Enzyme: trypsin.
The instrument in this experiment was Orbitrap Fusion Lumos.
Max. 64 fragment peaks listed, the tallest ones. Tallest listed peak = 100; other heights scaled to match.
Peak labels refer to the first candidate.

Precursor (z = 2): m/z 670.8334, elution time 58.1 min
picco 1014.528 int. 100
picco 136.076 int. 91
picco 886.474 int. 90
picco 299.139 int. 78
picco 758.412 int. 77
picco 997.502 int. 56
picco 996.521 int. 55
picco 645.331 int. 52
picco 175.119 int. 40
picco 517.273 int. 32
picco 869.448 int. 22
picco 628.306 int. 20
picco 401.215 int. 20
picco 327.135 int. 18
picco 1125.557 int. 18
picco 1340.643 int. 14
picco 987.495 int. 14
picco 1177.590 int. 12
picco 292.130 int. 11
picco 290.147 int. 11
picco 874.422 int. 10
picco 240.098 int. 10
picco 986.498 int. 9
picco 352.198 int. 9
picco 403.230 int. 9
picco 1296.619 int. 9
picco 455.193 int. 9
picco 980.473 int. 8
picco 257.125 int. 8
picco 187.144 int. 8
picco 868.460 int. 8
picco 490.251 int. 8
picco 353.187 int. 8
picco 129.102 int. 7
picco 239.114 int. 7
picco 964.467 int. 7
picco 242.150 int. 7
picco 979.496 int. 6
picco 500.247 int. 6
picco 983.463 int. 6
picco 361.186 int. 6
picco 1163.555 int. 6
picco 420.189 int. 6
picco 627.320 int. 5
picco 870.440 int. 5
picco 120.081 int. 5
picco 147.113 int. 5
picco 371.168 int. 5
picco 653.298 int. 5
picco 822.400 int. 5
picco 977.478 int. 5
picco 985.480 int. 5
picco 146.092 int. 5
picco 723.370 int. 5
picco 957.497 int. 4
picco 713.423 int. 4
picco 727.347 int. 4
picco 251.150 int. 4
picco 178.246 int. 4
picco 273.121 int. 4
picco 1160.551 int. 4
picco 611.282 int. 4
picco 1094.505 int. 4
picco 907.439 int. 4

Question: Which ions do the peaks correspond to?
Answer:
136.076,immonium Y
175.119,y1
242.150,internal QL
257.125,internal QQ
273.121,y2-NH3
290.147,y2
292.130,internal YQ
299.139,a2
327.135,b2
403.230,y3
420.189,internal YQQ
455.193,b3
500.247,y4-NH3
517.273,y4
627.320,y5-H2O
628.306,y5-NH3
645.331,y5
758.412,y6
868.460,y7-H2O
869.448,y7-NH3
886.474,y7
996.521,y8-H2O
997.502,y8-NH3
1014.528,y8
1177.590,y9

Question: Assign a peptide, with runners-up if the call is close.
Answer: YYQQLQNLDR [firm, 99%]

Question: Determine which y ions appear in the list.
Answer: y1, y2, y3, y4, y5, y6, y7, y8 and y9.